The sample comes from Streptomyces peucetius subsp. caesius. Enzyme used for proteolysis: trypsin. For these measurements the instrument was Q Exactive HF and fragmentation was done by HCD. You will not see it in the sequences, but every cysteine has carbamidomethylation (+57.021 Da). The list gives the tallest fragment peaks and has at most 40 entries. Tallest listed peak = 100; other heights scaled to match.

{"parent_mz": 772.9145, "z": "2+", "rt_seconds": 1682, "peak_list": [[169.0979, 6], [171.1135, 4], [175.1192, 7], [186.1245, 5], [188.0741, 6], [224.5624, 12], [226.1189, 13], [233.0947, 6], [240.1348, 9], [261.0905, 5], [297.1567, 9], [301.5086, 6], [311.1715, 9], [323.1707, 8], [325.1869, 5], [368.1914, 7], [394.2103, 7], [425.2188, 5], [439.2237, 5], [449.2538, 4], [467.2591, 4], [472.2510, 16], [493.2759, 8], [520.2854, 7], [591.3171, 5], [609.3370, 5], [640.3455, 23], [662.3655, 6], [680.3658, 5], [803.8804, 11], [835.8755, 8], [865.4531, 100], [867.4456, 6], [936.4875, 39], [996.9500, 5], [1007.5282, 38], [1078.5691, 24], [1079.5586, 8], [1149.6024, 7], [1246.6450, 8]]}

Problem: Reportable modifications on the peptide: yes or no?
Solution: Nope.

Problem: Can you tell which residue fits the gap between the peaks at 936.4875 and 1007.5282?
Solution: The interval measures 71.0407 and matches alanine (A), residue mass 71.0371.

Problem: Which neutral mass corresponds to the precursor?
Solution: 1543.814 Da, calculated as (m/z − 1.00728) × 2.

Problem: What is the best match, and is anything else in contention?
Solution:
* LGAGPAAAAPQPAPAER [99%]

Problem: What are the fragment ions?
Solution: 169.0979 = internal PA, 171.1135 = b2, 175.1192 = y1, 226.1189 = internal PQ, 240.1348 = internal PAA, 297.1567 = internal APQ, 311.1715 = internal PAAA, 323.1707 = internal PQP, 368.1914 = internal AAPQ, 394.2103 = internal APQP, 449.2538 = b6-H2O, 467.2591 = b6, 472.2510 = y4, 520.2854 = b7-H2O, 591.3171 = b8-H2O, 609.3370 = b8, 640.3455 = y6, 662.3655 = b9-H2O, 680.3658 = b9, 865.4531 = y8, 936.4875 = y9, 1007.5282 = y10, 1078.5691 = y11, 1149.6024 = y12, 1246.6450 = y13